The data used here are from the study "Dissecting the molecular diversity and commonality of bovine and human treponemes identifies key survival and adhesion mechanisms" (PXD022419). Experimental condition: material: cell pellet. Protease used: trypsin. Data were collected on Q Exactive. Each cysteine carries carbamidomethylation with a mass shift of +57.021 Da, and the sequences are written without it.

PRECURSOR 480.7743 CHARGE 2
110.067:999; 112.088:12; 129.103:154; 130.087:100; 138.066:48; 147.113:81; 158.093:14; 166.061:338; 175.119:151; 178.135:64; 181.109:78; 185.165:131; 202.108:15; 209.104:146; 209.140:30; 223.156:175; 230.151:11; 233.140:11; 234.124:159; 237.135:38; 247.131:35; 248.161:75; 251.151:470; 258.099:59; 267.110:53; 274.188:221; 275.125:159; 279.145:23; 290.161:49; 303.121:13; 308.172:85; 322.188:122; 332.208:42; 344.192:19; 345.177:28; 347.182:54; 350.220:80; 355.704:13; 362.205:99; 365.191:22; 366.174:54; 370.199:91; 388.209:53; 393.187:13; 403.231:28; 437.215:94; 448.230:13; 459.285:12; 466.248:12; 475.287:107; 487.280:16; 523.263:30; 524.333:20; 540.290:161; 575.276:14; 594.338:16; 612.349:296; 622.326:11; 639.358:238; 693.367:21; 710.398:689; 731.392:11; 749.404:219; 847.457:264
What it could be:
1. IHAVHEVR [99%]
Modified residues: none
Formula: C42H69N15O11
Theoretical neutral mass: 959.5301 Da
Mass error: +4.1 ppm
Intensity explained: 40%
Backbone bonds with an ion: 7 of 7
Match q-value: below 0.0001
Protein: Elongation factor G (fusA, A0A0B7GY56)
Observed mass: 959.534 Da
Stretches of unproven order: none
Annotated peaks:
110.067:999 = unassigned; 112.088:12 = imm(R-NH3); 129.103:154 = unassigned; 130.087:100 = unassigned; 138.066:48 = unassigned; 147.113:81 = unassigned; 158.093:14 = y(1)-NH3+; 166.061:338 = unassigned; 175.119:151 = y(1)+; 178.135:64 = unassigned; 181.109:78 = unassigned; 185.165:131 = unassigned; 202.108:15 = unassigned; 209.104:146 = unassigned; 209.140:30 = unassigned; 223.156:175 = a(2)+; 230.151:11 = unassigned; 233.140:11 = b(2)-H2O+; 234.124:159 = unassigned; 237.135:38 = unassigned; 247.131:35 = unassigned; 248.161:75 = unassigned; 251.151:470 = b(2)+; 258.099:59 = unassigned; 267.110:53 = unassigned; 274.188:221 = y(2)+; 275.125:159 = unassigned; 279.145:23 = unassigned; 290.161:49 = unassigned; 303.121:13 = unassigned; 308.172:85 = int(HAV); 322.188:122 = b(3)+; 332.208:42 = unassigned; 344.192:19 = unassigned; 345.177:28 = unassigned; 347.182:54 = unassigned; 350.220:80 = unassigned; 355.704:13 = y(6)++; 362.205:99 = unassigned; 365.191:22 = unassigned; 366.174:54 = unassigned; 370.199:91 = unassigned; 388.209:53 = unassigned; 393.187:13 = unassigned; 403.231:28 = y(3)+; 437.215:94 = int(AVHE); 448.230:13 = unassigned; 459.285:12 = unassigned; 466.248:12 = unassigned; 475.287:107 = unassigned; 487.280:16 = unassigned; 523.263:30 = y(4)-NH3+; 524.333:20 = unassigned; 540.290:161 = y(4)+; 575.276:14 = unassigned; 594.338:16 = unassigned; 612.349:296 = unassigned; 622.326:11 = y(5)-NH3+; 639.358:238 = y(5)+; 693.367:21 = y(6)-NH3+; 710.398:689 = y(6)+; 731.392:11 = unassigned; 749.404:219 = unassigned; 847.457:264 = y(7)+
Probably co-isolated: VLHHLNTK (2+, m/z 481.28): y(1)+ 147.113, y(2)+ 248.161, b(3)+ 350.220, y(3)+ 362.205, y(4)+ 475.287, b(4)+ 487.280, y(5)+ 612.349, y(6)+ 749.404